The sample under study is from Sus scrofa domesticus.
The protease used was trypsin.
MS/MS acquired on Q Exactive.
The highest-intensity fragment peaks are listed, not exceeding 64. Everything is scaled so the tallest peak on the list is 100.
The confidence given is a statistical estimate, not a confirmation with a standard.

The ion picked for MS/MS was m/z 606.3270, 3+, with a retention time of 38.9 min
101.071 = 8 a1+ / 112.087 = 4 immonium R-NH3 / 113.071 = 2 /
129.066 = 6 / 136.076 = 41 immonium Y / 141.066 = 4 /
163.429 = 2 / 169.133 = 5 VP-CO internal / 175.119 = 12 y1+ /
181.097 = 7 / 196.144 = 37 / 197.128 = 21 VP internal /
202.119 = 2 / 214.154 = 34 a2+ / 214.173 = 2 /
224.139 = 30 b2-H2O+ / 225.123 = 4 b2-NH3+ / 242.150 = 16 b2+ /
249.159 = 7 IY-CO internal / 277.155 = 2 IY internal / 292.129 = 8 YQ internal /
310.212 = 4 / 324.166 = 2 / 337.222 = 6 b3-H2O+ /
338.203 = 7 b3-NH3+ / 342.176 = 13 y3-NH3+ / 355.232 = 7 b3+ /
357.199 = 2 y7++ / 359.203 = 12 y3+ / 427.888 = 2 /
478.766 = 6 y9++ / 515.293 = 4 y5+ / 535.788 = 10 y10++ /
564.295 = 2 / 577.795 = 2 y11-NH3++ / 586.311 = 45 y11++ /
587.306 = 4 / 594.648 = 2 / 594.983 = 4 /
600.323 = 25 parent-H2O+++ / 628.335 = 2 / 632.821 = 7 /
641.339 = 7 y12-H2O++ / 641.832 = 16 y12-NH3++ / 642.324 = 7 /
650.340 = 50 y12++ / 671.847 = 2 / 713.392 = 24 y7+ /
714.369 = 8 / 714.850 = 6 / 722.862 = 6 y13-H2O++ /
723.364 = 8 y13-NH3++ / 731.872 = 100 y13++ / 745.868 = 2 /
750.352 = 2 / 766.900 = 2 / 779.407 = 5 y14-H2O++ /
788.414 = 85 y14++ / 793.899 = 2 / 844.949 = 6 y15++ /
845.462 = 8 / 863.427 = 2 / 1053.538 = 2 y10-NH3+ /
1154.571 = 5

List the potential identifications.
{"QLIYQTNSRPTGVPSR": "99%"}